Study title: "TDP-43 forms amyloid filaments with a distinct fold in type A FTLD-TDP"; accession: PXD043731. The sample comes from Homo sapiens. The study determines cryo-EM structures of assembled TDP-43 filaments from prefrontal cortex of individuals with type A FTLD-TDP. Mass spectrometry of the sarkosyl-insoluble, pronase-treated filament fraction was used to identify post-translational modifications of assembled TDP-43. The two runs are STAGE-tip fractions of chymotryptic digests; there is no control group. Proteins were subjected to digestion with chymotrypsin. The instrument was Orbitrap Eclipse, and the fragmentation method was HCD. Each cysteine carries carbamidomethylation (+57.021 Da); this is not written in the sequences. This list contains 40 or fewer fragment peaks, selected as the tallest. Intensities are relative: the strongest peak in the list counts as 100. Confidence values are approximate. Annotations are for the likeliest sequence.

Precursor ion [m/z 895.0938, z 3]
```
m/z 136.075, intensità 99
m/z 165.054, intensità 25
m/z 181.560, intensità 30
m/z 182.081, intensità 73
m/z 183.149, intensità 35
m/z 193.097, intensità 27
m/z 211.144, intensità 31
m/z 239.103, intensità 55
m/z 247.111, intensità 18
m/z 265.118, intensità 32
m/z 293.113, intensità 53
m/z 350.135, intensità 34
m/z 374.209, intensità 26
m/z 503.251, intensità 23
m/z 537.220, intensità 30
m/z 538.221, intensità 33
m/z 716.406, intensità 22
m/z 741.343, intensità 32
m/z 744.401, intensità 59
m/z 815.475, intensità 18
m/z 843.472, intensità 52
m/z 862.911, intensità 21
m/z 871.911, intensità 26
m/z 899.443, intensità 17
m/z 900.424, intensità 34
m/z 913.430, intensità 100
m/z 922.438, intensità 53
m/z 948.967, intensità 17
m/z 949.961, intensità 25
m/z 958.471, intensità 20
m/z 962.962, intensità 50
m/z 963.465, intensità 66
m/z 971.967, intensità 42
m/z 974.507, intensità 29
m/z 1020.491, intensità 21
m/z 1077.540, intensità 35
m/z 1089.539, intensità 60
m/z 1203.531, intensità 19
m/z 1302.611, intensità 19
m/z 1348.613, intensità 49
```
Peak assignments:
- y1 +Y, 182.081
- y2 +G, 239.103
- y6, 741.343
- b8, 744.401
- b9 +V, 843.472
- b10 +M, 974.507
- b11 +D, 1089.539
- b14 +SGD, 1348.613
- b18^2+, 871.911
- b19^2+ +T, 922.438
- b20^2+ +V, 971.967
- b21^2+ +P, 1020.491
- y3-18, 350.135
- b18-18^2+, 862.911
- b19-18^2+, 913.430
- b20-18^2+, 962.962
- b20-17^2+, 963.465
- a8, 716.406
- a9, 815.475
- internal PI-28, 183.149
- internal PI, 211.144
- internal YE-28, 265.118
- internal YE, 293.113
- internal PIY, 374.209
- internal PIYE, 503.251
- Imm-Y, 136.075
Best match: ASGRTTGIVMDSGDGVTHTVPIYEGY, probable
Modifications: none
Formula: C115H179N31O41S
Share of listed intensity explained: 77%
Bonds covered: 11 of 25
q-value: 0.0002
Order not fixed by the main ion series: A1-I8, S12-D14, G15-H18, I22-E24